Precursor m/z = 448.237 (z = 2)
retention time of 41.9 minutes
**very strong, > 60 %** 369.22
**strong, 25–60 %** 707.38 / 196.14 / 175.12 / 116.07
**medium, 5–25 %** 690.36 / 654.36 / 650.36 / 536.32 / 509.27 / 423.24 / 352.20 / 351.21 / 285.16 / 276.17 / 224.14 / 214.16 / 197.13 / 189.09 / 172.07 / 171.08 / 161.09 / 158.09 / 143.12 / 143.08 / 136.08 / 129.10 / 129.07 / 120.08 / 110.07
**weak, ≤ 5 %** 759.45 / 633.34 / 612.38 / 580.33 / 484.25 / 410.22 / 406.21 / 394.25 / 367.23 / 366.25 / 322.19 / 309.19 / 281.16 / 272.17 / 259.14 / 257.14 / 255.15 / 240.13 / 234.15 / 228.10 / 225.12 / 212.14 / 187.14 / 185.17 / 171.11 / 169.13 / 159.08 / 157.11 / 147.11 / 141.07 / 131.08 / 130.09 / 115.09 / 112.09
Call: STGNLFTR
Probability: 99%
Mods: none
Elemental formula: C38H62N12O13
Theoretical neutral mass: 894.4559 Da
Backbone bonds with an ion: 6 of 7
Protein's organism: Mus musculus
Observed mass: 894.459 Da
Matched peaks:
ion	m/z
R-NH3 immonium	112.09
F immonium	120.08
y_1-H2O	157.11
y_1-NH3	158.09
a_2	161.09
b_2-H2O	171.08
y_1	175.12
b_2	189.09
b_3-H2O	228.10
y_2-NH3	259.14
y_2	276.17
int(GNL)	285.16
y_3-NH3	406.21
y_3	423.24
y_4	536.32
y_5-NH3	633.34
y_5	650.36
y_6-NH3	690.36
y_6	707.38

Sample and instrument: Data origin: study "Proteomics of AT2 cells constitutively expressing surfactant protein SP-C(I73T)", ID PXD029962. Source species: Mus musculus. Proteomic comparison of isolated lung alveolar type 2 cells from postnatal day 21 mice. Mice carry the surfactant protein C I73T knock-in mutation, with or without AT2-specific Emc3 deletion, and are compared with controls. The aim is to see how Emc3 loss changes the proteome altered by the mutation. Proteins were cut into peptides with trypsin. Fragmentation: HCD; instrument: Q Exactive HF.